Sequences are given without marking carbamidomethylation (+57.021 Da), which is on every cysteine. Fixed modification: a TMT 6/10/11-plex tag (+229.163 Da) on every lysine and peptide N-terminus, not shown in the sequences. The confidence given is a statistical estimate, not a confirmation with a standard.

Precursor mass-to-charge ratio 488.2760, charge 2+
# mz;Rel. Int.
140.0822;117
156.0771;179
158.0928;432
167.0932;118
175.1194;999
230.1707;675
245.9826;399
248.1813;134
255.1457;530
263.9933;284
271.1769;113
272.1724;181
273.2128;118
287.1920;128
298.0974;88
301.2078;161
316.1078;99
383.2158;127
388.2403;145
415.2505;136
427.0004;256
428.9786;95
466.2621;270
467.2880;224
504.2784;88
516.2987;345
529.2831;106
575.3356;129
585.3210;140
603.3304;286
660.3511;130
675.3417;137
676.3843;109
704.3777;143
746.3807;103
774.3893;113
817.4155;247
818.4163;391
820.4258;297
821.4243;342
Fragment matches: y1-NH3+ (158.0928) | y1+ (175.1194) | tag ion (230.1707) | y2-NH3+ (255.1457) | y2+ (272.1724) | a1+ (273.2128) | b1+ (301.2078) | b2+ (388.2403) | b3+ (516.2987) | a4+ (575.3356) | b4-H2O+ (585.3210) | b4+ (603.3304) | y6+ (675.3417) | a5+ (676.3843) | b5+ (704.3777)
Match: ASQSTPR (very high, 98%)
Modified residues: only the fixed ones; Molecular formula: C37[13C]4H71N12[15N]O14; Calculated mass: 974.5348 Da; Explained intensity: 50%; Bond coverage: 6 of 6; Protein: MAP7 domain-containing protein 2 (Map7d2, A2AG50)

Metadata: The material is from Mus musculus. Conditions of this sample: material: spinal cord, Triton X-100 insoluble fraction; extract: 0.5% Triton X-100 insoluble fraction. Protein digestion was performed with trypsin. MS instrument: Orbitrap Fusion Lumos.